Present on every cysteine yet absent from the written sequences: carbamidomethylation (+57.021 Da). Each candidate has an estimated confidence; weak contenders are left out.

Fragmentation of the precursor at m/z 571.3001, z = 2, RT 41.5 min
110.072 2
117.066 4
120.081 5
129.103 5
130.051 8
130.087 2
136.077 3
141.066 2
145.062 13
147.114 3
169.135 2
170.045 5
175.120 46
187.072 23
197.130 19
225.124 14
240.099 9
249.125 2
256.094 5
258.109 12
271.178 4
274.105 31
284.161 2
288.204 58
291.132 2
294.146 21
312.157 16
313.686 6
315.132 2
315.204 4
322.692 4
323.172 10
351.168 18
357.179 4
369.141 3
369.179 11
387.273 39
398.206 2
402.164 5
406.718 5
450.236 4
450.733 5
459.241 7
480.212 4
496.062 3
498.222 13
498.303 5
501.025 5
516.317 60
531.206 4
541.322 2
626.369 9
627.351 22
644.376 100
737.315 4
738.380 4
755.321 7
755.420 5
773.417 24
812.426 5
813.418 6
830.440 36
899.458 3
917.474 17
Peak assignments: 175.12 y1, 288.20 y2, 387.27 y3, 516.32 y4, 644.38 y5, 322.69 y5++, 773.42 y6, 830.44 y7, 917.47 y8, 459.24 y8++, 225.12 b2, 312.16 b3, 369.18 b4, 498.22 b5, 755.32 b7, 271.18 y2-NH3, 498.30 y4-H2O, 626.37 y5-H2O, 627.35 y5-NH3, 313.69 y5-H2O++, 812.43 y7-H2O, 813.42 y7-NH3, 406.72 y7-H2O++, 899.46 y8-H2O, 450.24 y8-H2O++, 294.15 b3-H2O, 351.17 b4-H2O, 480.21 b5-H2O, 737.32 b7-H2O, 197.13 a2, 284.16 a3, 117.07 internal SG-CO, 145.06 internal SG, 187.07 internal GE, 240.10 internal EQ-H2O, 256.09 internal SGE-H2O, 258.11 internal EQ, 274.11 internal SGE, 315.13 internal GEQ, 357.18 internal QEV, 402.16 internal SGEQ
Candidate: [Gln->pyro-Glu]-QLSGEQEVLR
Estimated confidence: very high, 99%
Modified residues: cyclisation to pyroglutamate on the N-terminus
Precursor mass error: +7.1 ppm
Protein match: C-Jun-amino-terminal kinase-interacting protein 3 (MAPK8IP3, Q9UPT6)
Neutral mass: 1140.586 Da

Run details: Source species: Homo sapiens. These are HCD spectra.